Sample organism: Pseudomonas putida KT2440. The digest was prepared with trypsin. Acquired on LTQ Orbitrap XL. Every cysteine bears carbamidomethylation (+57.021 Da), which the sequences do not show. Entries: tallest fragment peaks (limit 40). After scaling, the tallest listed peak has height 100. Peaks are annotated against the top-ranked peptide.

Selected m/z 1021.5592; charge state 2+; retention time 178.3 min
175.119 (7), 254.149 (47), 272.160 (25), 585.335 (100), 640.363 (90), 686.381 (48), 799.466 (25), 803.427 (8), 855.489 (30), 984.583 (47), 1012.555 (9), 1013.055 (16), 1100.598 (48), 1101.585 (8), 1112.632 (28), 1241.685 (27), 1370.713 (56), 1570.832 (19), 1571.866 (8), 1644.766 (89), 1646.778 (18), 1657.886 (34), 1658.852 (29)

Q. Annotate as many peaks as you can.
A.
y1: 175.119
y5: 585.335
y6: 686.381
y7: 799.466
y9: 984.583
y10: 1112.632
y11: 1241.685
y12: 1370.713
y14: 1570.832
y15: 1657.886
b3: 272.160
b3-H2O: 254.149
parent-H2O++: 1012.555
parent-NH3++: 1013.055

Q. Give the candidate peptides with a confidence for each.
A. ASILSSIEEQGKLTPELAR, 0.99

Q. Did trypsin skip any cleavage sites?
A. The count is 1, after K12.